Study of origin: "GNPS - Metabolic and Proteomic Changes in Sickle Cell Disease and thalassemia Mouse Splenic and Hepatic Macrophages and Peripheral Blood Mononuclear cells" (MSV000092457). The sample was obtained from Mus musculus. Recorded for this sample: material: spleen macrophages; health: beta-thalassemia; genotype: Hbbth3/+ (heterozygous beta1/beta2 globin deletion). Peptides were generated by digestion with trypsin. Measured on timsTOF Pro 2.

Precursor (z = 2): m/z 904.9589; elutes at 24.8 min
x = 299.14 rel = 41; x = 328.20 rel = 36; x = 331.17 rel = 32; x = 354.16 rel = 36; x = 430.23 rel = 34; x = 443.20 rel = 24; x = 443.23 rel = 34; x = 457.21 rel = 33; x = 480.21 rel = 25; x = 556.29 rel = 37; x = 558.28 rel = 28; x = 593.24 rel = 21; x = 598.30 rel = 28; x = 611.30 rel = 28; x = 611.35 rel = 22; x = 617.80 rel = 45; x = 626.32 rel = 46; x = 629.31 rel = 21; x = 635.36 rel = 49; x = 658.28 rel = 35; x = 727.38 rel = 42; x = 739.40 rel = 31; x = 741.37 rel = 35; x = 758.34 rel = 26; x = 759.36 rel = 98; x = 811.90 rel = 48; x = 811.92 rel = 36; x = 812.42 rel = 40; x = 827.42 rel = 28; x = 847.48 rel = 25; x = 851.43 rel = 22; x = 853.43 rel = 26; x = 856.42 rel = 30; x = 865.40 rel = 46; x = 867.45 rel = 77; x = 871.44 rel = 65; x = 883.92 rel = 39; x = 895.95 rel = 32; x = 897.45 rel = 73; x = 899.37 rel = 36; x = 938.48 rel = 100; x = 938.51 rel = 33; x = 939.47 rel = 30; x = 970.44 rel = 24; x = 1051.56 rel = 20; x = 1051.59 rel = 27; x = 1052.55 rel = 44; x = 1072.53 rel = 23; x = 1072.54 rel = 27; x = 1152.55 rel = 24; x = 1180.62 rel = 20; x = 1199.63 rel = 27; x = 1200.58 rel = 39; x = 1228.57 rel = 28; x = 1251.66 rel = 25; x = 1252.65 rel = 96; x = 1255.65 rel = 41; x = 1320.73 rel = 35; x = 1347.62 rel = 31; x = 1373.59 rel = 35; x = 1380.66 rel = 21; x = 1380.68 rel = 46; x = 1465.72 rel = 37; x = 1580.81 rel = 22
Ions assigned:
y3-NH3 328.20
internal-AEQQ 457.21
b5 558.28
b6-H2O 611.30
y11-NH3²⁺ 617.80
y11²⁺ 626.32
b6 629.31
y14²⁺ 811.92
y14²⁺ M+1 812.42
b8-H2O 853.43
y7 867.45
b8 871.44
precursor-H2O²⁺ 895.95
y8 938.48
y9 1051.56
y10 1180.62
y11 1251.66
y12 1380.68
Assignment: VSELEAELAEQQHLGR
Estimated probability: 90%
Formula: C76H125N23O28 | Calculated monoisotopic mass: 1807.9064 Da | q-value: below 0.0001 | From protein: Huntingtin-interacting protein 1 (Hip1, Q8VD75) | Position in protein: 409-424